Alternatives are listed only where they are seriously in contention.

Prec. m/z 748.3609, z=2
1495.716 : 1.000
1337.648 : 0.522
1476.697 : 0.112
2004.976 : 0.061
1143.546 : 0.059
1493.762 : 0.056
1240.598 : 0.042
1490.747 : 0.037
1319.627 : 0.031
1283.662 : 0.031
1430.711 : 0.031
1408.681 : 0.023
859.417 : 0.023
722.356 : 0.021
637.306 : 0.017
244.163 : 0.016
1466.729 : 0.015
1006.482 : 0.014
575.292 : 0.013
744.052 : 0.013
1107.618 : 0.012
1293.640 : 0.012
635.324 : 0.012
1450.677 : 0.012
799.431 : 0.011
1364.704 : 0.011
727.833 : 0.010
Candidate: SAPPHFHFGQTNR
Conf.: high, 99%
Molecular formula: C67H94N22O18
Monoisotopic mass: 1494.7116 Da
Error: -2.9 ppm
Bond coverage: 8 of 12
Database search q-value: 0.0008
Observed mass: 1494.707 Da
Residues the ladder does not order: G9-R13
Fragment matches:
1495.716 : 1.000 [precursor]
1337.648 : 0.522 [y11]
1476.697 : 0.112 [unassigned]
2004.976 : 0.061 [unassigned]
1143.546 : 0.059 [y9]
1493.762 : 0.056 [unassigned]
1240.598 : 0.042 [y10]
1490.747 : 0.037 [unassigned]
1319.627 : 0.031 [y11-18]
1283.662 : 0.031 [unassigned]
1430.711 : 0.031 [unassigned]
1408.681 : 0.023 [y12]
859.417 : 0.023 [y7]
722.356 : 0.021 [y6]
637.306 : 0.017 [b6]
244.163 : 0.016 [unassigned]
1466.729 : 0.015 [unassigned]
1006.482 : 0.014 [y8]
575.292 : 0.013 [y5]
744.052 : 0.013 [unassigned]
1107.618 : 0.012 [unassigned]
1293.640 : 0.012 [unassigned]
635.324 : 0.012 [unassigned]
1450.677 : 0.012 [unassigned]
799.431 : 0.011 [unassigned]
1364.704 : 0.011 [unassigned]
727.833 : 0.010 [unassigned]

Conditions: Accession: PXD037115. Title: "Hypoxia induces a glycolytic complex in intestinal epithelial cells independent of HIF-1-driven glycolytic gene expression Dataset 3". The sample was taken from Homo sapiens. Conditions of this sample: strain: Caco-2; material: cells. The enzyme used for digestion was trypsin. Acquisition was done on Q Exactive. The software merged each recognised isotope cluster into one peak at charge 1.